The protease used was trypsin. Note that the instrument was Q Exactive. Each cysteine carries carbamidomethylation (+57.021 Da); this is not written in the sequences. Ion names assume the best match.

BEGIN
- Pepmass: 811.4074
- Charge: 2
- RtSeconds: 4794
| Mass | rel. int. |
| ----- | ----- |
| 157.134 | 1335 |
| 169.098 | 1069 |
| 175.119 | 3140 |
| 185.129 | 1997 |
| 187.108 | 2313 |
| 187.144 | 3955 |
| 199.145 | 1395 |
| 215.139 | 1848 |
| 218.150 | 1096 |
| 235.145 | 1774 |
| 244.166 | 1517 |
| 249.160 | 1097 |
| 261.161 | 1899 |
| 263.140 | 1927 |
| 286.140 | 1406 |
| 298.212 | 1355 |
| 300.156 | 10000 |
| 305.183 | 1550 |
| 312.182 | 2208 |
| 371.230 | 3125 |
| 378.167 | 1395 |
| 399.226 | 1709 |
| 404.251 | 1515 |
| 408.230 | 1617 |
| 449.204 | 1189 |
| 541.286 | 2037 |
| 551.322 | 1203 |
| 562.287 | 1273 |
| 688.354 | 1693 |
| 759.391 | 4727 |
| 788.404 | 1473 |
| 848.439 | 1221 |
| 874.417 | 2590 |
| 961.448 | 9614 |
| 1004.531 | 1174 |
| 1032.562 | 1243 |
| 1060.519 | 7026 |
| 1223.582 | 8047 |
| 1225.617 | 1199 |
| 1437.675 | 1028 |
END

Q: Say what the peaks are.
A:
mz,ion
300.156,b3
961.448,y9
1223.582,y11
1060.519,y10
759.391,y7
175.119,y1
371.230,a4
874.417,y8
187.108,VS internal
312.182,y2
541.286,y5
185.129,b2
263.140,VY internal
235.145,VY-CO internal
399.226,b4
688.354,y6
286.140,ADV internal
378.167,DVY internal
157.134,a2
562.287,b5
449.204,ADVY internal
169.098,VS-H2O internal
1437.675,y13

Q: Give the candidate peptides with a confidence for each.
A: LADVYVSDAFGTAHR (firm)

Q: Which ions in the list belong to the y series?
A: y1, y2, y5, y6, y7, y8, y9, y10, y11 and y13.

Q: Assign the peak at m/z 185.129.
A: m/z 185.129 = b2; the first 2 residues (LA), charge 1+.